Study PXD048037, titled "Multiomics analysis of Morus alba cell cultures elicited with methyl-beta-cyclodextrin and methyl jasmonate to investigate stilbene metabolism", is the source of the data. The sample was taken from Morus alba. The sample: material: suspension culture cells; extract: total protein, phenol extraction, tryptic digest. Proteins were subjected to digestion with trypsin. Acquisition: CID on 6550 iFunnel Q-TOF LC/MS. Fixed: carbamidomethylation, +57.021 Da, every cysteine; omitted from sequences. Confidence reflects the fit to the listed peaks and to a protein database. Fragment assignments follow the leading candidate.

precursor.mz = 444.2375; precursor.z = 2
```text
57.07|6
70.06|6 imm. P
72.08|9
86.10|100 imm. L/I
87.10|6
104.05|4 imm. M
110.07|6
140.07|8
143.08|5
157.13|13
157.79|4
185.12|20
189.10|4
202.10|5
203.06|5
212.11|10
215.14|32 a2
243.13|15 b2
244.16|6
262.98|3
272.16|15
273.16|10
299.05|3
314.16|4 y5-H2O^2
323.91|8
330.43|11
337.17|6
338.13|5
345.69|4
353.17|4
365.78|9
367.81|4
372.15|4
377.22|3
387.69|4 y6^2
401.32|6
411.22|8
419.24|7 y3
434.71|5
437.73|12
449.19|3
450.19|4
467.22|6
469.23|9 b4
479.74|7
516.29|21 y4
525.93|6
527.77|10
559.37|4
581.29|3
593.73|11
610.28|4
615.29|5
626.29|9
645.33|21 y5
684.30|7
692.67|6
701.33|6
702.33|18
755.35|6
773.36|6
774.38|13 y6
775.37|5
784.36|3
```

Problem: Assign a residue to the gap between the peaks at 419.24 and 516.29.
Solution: Between the peaks lies a gap of 97.05, matching proline (P), for which the residue mass is 97.05.

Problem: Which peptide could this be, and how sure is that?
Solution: IEEPIMR
Probability: 90%

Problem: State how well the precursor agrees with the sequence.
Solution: The calculated m/z comes out at 444.2364, for an error of +2.5 ppm.

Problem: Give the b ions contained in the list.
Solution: b2 and b4.

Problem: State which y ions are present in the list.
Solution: y3, y4, y5 and y6.

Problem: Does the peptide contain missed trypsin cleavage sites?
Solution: Missed sites: 0.